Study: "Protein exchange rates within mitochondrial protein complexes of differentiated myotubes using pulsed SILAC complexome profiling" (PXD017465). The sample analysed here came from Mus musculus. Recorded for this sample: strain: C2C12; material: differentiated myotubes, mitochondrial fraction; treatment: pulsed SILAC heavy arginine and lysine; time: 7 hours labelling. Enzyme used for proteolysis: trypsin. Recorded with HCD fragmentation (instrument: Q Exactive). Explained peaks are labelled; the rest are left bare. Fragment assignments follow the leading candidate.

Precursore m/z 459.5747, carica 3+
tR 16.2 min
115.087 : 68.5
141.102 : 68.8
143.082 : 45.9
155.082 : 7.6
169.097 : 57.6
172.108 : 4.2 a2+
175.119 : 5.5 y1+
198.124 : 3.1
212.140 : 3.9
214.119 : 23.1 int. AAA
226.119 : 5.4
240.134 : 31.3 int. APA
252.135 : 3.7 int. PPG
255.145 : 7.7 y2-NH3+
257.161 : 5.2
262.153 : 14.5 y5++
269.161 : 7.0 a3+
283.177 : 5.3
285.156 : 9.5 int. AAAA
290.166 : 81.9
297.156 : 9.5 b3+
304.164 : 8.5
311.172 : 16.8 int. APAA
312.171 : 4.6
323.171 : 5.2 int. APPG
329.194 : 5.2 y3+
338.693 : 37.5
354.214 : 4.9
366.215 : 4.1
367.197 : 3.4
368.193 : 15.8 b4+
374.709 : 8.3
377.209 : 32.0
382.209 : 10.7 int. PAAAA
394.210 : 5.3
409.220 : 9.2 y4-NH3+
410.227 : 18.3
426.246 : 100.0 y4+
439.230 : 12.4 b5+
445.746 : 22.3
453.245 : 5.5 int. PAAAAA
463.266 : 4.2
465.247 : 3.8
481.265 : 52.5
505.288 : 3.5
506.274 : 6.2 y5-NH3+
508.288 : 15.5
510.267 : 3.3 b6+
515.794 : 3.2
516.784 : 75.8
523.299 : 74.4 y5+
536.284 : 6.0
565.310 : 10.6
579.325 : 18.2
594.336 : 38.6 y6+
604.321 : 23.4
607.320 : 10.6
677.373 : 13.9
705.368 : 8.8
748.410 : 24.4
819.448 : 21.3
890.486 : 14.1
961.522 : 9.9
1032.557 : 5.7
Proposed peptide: (+57.02)-AAPAAAAAMAPPGPR [about even] or AAPAAAAAM(+57.02)APPGPR [less likely]